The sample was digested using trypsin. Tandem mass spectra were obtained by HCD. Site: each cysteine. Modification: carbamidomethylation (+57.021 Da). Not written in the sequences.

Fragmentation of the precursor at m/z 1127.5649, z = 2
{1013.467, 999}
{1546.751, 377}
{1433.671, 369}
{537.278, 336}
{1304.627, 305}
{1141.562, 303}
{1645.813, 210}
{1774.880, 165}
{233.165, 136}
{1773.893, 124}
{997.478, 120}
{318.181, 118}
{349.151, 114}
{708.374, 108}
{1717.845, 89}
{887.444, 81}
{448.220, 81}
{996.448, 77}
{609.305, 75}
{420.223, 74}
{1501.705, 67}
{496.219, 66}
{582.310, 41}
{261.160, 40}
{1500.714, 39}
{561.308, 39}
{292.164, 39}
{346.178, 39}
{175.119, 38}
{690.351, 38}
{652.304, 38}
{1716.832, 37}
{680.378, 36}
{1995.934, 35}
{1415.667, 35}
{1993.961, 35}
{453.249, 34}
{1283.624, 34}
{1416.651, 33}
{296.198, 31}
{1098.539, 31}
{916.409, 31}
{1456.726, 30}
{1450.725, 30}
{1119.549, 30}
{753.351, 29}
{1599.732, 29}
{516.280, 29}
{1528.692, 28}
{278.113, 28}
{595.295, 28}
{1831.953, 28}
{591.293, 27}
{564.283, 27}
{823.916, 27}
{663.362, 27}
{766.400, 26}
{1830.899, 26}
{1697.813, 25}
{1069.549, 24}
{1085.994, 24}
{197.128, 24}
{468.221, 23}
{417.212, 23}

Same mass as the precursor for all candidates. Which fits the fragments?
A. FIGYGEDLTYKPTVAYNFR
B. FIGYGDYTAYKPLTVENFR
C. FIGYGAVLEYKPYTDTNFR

Option: C; peptide: FIGYGAVLEYKPYTDTNFR. Count the b and y ions that match: 9 for A, 8 for B and 20 for C.

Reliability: high, 99%
Matched peaks:
mz,ion
1013.467,y8
1546.751,y12
1433.671,y11
537.278,y4
1304.627,y10
1141.562,y9
1645.813,y13
233.165,a2
1773.893,y15
997.478,y17++
318.181,b3
349.151,GYGA internal
708.374,b7
1717.845,b15
887.444,y15++
996.448,y8-NH3
609.305,b6
261.160,b2
292.164,YK internal
175.119,y1
652.304,y5
680.378,a7
1415.667,y11-H2O
1993.961,y17
1416.651,y11-NH3
916.409,y7
753.351,y6
278.113,GYG internal
591.293,b6-H2O